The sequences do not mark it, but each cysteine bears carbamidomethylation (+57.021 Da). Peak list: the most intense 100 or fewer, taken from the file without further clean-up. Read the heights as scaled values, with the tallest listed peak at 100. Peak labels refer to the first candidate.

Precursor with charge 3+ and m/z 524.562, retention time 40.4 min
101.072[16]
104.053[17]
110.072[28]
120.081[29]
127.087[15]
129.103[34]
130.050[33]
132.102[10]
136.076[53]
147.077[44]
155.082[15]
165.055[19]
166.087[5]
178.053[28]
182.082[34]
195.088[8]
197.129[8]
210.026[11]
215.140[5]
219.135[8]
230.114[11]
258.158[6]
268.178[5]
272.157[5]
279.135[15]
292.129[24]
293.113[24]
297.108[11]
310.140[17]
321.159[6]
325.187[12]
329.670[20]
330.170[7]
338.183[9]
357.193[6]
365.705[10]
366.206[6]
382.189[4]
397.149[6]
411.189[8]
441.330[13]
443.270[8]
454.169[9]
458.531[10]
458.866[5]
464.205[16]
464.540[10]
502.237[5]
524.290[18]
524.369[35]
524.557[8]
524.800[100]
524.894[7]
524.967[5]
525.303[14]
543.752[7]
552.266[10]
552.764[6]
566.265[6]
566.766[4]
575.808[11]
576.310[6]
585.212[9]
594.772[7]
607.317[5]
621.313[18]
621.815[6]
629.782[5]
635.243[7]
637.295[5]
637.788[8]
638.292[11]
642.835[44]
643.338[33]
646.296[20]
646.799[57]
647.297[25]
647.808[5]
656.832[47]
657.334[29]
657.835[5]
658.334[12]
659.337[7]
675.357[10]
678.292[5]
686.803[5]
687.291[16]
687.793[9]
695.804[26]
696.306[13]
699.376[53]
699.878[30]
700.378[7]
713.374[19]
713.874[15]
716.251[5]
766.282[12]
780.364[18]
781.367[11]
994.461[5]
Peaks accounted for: imm Q at 101.072, imm M at 104.053, imm H at 110.072, imm F at 120.081, imm Y at 136.076, y1 at 182.082, b2-NH3 at 268.178, b4-NH3++ at 272.157, y2 at 297.108, b5-NH3++ at 329.670, b5-NH3++ iso1 at 330.170, b5++ at 338.183, internal-HGSD at 397.149, b9++ at 566.265, b9++ iso1 at 566.766, b10++ at 594.772, b11-NH3++ at 629.782, y6 at 635.243, b11++ at 638.292, b5 at 675.357, b12-H2O++ at 686.803, b12-NH3++ at 687.291, b12-NH3++ iso1 at 687.793, b12++ at 695.804, b12++ iso1 at 696.306, y7 at 766.282, b8 at 994.461
Ranked matches:
1. KRFQDMMGHGSDY, probability 99%
Mods: none | Formula: C66H98N20O21S2 | Explained intensity: 24% | Backbone bonds with an ion: 8 of 12 | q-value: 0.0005 | Protein: X-ray repair cross-complementing protein 6 (XRCC6, P12956) | Observed mass: 1570.664 Da | Cleavage: one end was not made by the enzyme | Order not shown by the fragments: K1-D5

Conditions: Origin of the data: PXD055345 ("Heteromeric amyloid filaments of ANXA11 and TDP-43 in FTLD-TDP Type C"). The specimen is from Homo sapiens. Conditions of this sample: material: prefrontal cortex, sarkosyl-insoluble filament extract; clinical group: FTLD-TDP type C; extract: sarkosyl-insoluble, chymotrypsin digest; fraction: 3. The proteins underwent chymotrypsin digestion. Run on Q Exactive Plus, fragmented with HCD.